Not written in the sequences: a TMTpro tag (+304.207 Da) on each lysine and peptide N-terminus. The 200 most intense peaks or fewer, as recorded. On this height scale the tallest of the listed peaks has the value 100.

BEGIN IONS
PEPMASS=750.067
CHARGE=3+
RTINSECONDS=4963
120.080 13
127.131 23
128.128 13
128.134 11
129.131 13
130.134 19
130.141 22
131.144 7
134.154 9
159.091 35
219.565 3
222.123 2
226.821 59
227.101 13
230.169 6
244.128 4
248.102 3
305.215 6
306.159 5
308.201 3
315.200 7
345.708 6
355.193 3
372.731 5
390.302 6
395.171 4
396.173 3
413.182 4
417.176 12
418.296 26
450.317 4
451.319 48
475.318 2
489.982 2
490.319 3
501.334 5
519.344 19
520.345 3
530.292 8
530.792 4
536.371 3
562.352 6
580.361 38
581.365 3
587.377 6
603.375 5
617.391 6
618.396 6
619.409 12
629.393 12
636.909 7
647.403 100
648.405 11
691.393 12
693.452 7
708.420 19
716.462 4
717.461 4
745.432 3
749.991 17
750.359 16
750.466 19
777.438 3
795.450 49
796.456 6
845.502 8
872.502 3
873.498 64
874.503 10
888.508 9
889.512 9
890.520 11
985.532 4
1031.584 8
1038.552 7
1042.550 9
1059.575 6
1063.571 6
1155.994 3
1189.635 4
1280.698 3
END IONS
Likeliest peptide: LTQPEWFGW[Trp->Kynurenin]SQEK
Reliability: 0.85
Elemental formula: C92[13C]14H156N20[15N]4O29
Calculated monoisotopic mass: 2247.1821 Da
Intensity explained: 70%
Cleavages seen: 11 of 12
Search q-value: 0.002
Residues the ladder does not order: P4-E5
Annotation: 120.080 [Imm-F], 127.131 [reporter], 128.128 [reporter], 128.134 [reporter], 129.131 [reporter], 130.134 [reporter], 130.141 [reporter], 131.144 [reporter], 134.154 [reporter], 159.091 [Imm-W], 227.101 [internal-PE], 248.102 [internal-GW[Trp->Kynurenin]], 305.215 [cleaved tag], 345.708 [y3-H2O 2+], 390.302 [a1], 395.171 [internal-FGW[Trp->Kynurenin]], 413.182 [internal-PEW], 418.296 [b1], 451.319 [y1], 501.334 [b2-H2O], 519.344 [b2], 520.345 [b2 isotope], 562.352 [y2-H2O], 580.361 [y2], 581.365 [y2 isotope], 619.409 [a3], 629.393 [b3-H2O], 647.403 [b3], 648.405 [b3 isotope], 691.393 [y3-NH3], 708.420 [y3], 777.438 [y4-H2O], 795.450 [y4], 796.456 [y4 isotope], 845.502 [a5], 873.498 [b5], 874.503 [b5 isotope], 985.532 [y5], 1031.584 [a6], 1042.550 [y6], 1059.575 [b6]

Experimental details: The protease used was trypsin. The mass spectrometer was Orbitrap Fusion Lumos.